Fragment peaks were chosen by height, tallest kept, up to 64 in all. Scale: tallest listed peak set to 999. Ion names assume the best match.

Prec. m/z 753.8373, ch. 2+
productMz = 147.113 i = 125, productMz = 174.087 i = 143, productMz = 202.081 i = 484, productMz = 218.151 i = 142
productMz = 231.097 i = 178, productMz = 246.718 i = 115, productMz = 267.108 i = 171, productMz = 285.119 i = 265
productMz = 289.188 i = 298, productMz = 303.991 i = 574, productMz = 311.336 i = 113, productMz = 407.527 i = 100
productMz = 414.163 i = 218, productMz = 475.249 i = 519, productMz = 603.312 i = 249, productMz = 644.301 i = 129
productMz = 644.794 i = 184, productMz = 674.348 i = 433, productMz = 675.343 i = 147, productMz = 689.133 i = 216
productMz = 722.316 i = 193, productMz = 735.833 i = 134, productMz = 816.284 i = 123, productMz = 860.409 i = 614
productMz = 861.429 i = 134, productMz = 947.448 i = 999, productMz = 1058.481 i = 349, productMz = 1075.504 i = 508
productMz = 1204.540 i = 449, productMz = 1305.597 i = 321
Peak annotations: 947.448 y10, 860.409 y9, 475.249 y5, 1075.504 y11, 202.081 b2, 1204.540 y12, 674.348 y7, 1058.481 y11-NH3, 1305.597 y13, 289.188 y3, 285.119 b3-H2O, 603.312 y6, 414.163 b4-H2O, 644.794 y13-NH3++, 231.097 int(TE), 174.087 a2, 218.151 y2, 644.301 y13-H2O++, 147.113 y1
First choice: NSTEQSGEAQGEAAK
Probability: 0.99
Runners-up: none
Modifications: none
Chemical formula: C58H95N19O28
Monoisotopic mass: 1505.6594 Da
Mass error: +0.4 ppm
Share of listed intensity explained: 77%
Bond coverage: 11 of 14
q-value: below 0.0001
Order taken from the database: N1-S2, G7-E8, G11-E12

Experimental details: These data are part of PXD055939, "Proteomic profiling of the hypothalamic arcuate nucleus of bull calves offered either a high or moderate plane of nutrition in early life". The sample originates from Bos taurus. Protease for the digest: trypsin. Mass spectrometer: Q Exactive HF. Fragmentation method: HCD.